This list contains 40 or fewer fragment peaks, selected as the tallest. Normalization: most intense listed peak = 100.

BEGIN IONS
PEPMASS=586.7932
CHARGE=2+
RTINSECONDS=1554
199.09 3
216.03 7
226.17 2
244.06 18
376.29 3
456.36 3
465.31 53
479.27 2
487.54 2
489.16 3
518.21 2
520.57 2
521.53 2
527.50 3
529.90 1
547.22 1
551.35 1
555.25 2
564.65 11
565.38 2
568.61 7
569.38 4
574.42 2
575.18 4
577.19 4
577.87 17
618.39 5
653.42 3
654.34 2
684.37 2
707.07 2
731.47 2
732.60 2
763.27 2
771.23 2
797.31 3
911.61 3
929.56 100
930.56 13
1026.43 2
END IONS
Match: (+57.02)-GEPTLELNDK, 50% / GE(+57.02)PTLELNDK, 20% / none of these, 30%
Precursor neutral mass: 1171.572 Da
Assigned peaks (best match): 216.03 [a2] | 226.17 [b2-18] | 244.06 [b2] | 376.29 [y3] | 465.31 [y8^2] | 489.16 [y4] | 555.25 [b5] | 577.87 [p-18^2] | 618.39 [y5] | 684.37 [b6] | 731.47 [y6] | 797.31 [b7] | 929.56 [y8] | 930.56 [y8+i]

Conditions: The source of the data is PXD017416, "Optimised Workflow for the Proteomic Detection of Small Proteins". Source species: Bacillus subtilis subsp. subtilis str. 168. Sample details: strain: 168 trp+; material: cells (intracellular proteins); extract: Lys-C digest; method: LTQ Orbitrap Elite, CID. Fragmentation mode: CID. MS2 resolution: low (0.5 m/z tolerance).